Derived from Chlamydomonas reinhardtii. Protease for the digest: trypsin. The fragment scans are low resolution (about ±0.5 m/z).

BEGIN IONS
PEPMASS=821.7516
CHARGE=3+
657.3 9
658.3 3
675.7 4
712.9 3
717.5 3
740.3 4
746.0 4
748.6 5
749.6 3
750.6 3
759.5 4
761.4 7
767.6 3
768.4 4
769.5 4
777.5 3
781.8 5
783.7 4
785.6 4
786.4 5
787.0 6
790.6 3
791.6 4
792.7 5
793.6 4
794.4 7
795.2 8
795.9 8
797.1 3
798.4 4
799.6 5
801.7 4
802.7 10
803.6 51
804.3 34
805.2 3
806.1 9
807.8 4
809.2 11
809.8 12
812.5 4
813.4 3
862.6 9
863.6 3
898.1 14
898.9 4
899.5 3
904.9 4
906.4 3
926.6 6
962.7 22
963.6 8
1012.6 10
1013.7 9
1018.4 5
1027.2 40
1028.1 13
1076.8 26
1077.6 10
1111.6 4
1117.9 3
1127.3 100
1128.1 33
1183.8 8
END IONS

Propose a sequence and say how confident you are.
1. PITVEEAIDALEAVGHSFYVFR	0.99

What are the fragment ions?
b7 = 740.3, y14++ = 806.1, y15++ = 862.6, y16++ = 898.1, y17++ = 962.7, y8 = 1012.6, y18++ = 1027.2, y19++ = 1076.8, y9 = 1111.6, y20++ = 1127.3

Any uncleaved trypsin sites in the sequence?
Count: 0.

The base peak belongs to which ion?
That's y20++ at m/z 1127.3, in other words the last 20 residues (TVEEAIDALEAVGHSFYVFR), charge 2+.

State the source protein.
Sigma 54 modulation/S30EA ribosomal protein C-terminal domain-containing protein (CHLRE_05g237450v5, A0A2K3DSW0), residues 237 to 258.

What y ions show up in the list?
y8, y9, y14, y15, y16, y17, y18, y19 and y20.